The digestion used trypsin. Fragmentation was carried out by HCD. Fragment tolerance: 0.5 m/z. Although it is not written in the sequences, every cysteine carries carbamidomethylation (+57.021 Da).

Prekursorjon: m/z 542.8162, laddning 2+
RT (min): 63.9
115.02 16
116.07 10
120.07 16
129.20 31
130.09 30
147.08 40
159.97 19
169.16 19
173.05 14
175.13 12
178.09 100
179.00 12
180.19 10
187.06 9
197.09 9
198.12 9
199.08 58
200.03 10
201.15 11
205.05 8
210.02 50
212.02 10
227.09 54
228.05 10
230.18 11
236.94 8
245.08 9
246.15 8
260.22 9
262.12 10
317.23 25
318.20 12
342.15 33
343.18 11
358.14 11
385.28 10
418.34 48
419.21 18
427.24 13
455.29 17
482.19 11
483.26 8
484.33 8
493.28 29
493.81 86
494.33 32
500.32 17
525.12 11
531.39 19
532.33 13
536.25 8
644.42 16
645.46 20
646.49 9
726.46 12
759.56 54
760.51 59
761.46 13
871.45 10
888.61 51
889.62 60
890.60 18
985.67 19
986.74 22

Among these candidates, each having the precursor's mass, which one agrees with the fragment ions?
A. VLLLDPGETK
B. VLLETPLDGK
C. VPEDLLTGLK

(C)

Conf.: 99%
Peak identities:
mz,ion
129.20,y1-H2O
147.08,y1
169.16,a2
197.09,b2
260.22,y2
317.23,y3
418.34,y4
419.21,y4 iso1
531.39,y5
536.25,b5-H2O
644.42,y6
759.56,y7
888.61,y8
985.67,y9